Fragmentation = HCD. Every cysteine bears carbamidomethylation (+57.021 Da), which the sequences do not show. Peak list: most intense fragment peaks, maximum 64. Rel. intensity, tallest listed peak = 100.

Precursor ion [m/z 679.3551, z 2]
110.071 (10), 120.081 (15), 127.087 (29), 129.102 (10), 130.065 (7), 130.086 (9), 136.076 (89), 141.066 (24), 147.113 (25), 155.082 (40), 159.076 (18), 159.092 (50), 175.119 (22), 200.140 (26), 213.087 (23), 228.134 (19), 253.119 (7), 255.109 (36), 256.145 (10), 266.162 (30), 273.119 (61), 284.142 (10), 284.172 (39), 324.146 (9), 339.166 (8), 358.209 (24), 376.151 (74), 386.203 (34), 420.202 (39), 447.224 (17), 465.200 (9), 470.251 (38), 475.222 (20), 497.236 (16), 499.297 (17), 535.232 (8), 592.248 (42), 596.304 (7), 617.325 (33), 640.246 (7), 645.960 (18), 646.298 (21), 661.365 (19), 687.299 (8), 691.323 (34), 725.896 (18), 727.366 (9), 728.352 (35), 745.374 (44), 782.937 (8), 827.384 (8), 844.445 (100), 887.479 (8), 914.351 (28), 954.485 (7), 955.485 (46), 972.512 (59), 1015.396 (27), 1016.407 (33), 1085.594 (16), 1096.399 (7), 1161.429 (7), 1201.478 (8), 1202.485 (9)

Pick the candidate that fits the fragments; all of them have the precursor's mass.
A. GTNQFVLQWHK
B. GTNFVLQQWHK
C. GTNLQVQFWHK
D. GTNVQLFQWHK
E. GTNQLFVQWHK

Chosen: C (GTNLQVQFWHK). Matched b and y ions: 6 for A, 6 for B, 11 for C, 7 for D and 7 for E.

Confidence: 0.99
Fragment annotation: {"110.071": "Imm-H", "120.081": "Imm-F", "129.102": "y1-H2O+", "130.086": "y1-NH3+", "141.066": "b2-H2O+", "147.113": "y1+", "159.076": "b2+", "159.092": "Imm-W", "200.140": "NL-CO internal", "228.134": "NL internal", "255.109": "b3-H2O+", "266.162": "y2-H2O+", "273.119": "b3+", "284.172": "y2+", "324.146": "WH internal", "358.209": "a4+", "386.203": "b4+", "470.251": "y3+", "497.236": "b5-NH3+", "596.304": "b6-NH3+", "617.325": "y4+", "728.352": "y5-NH3+", "745.374": "y5+", "844.445": "y6+", "955.485": "y7-NH3+", "972.512": "y7+", "1085.594": "y8+"}